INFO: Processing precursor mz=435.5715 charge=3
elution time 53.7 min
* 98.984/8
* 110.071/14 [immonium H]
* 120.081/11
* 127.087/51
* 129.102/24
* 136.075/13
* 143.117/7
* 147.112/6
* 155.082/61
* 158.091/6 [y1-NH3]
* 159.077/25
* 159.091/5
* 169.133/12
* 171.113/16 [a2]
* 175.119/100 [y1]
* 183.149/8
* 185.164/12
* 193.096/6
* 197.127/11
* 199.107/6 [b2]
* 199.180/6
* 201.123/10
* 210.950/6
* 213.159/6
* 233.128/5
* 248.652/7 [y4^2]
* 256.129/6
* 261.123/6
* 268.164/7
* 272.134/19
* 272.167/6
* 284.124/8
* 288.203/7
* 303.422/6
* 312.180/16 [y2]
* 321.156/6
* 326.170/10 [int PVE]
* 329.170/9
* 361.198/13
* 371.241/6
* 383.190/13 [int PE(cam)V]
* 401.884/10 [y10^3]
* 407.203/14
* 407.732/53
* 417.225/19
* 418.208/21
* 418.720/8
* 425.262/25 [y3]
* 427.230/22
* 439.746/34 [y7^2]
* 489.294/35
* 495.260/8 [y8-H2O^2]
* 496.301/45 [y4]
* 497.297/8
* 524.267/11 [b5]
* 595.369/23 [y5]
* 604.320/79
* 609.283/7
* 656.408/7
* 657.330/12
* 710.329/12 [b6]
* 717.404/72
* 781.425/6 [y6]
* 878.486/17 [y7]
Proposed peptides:
#1 TPVEPE(cam)VAIHR (strong)
Modified residues: carbamidomethylation on E6; Precursor mass error: +3.2 ppm; Share of listed intensity explained: 34%; Bond coverage: 9 of 10; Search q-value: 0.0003; Source protein: Small ribosomal subunit protein uS10 (RPS20, P60866); Residues: 9-19; Species: Homo sapiens; Neutral mass: 1303.693 Da

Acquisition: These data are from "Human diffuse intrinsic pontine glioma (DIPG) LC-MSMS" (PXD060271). The sample is from Homo sapiens. Proteins were cut into peptides with trypsin. Peptides were fragmented with HCD and the spectra were recorded on Q Exactive HF.